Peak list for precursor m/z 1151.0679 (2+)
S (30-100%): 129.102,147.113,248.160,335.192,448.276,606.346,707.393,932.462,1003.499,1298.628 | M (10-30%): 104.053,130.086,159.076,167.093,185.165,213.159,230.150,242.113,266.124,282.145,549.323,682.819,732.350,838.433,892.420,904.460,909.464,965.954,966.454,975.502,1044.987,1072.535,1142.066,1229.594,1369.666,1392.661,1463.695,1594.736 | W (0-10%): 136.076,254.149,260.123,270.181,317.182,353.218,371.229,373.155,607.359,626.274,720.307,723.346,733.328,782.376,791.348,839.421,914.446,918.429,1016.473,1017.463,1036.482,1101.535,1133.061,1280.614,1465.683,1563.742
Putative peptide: VLGTFGYH(cam)APEYAMTGTLSTK (prob. 90%)
Modifications: carbamidomethylation on H8
Formula: C104H157N25O32S
Protein: Receptor-like cytoplasmic kinase 1 (CARK1, Q9LUT0)
Species: Arabidopsis thaliana
Observed mass: 2300.121 Da
Order not fixed by the main ion series: G6-Y7, P10-E11
Ions assigned: 335.192 = y3, 248.160 = y2, 932.462 = b8, 1003.499 = b9, 1298.628 = y12, 448.276 = y4, 606.346 = y6, 707.393 = y7, 147.113 = y1, 129.102 = y1-H2O, 185.165 = a2, 1142.066 = precursor-H2O++, 975.502 = a9, 213.159 = b2, 130.086 = y1-NH3, 1044.987 = y19++, 1463.695 = b13, 838.433 = y8, 549.323 = y5, 892.420 = y16++, 1369.666 = y13, 966.454 = y17++ 13C, 909.464 = y9, 230.150 = y2-H2O, 1229.594 = b11, 732.350 = b13++, 1594.736 = b14, 1392.661 = b12, 1072.535 = y10, 965.954 = y17++, 266.124 = int(H(cam)A), 242.113 = int(TGT-H2O), 104.053 = imm. M, 159.076 = int(GT), 782.376 = y14++, 270.181 = b3, 136.076 = imm. Y, 317.182 = y3-H2O, 1563.742 = y14, 1036.482 = y19-NH3++, 260.123 = int(TGT), 353.218 = b4-H2O, 1101.535 = y20++, 371.229 = b4, 723.346 = b13-H2O++, 1016.473 = y18++, 918.429 = b17-H2O++, 914.446 = b8-H2O, 1280.614 = y12-H2O

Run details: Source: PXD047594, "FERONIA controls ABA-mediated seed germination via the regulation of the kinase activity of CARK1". Organism of origin: Arabidopsis thaliana. Conditions of this sample: material: immunoprecipitated protein; extract: immunoprecipitation, tryptic digest. Protein cleavage by trypsin. Fragmentation was carried out by HCD, with Q Exactive HF as the instrument.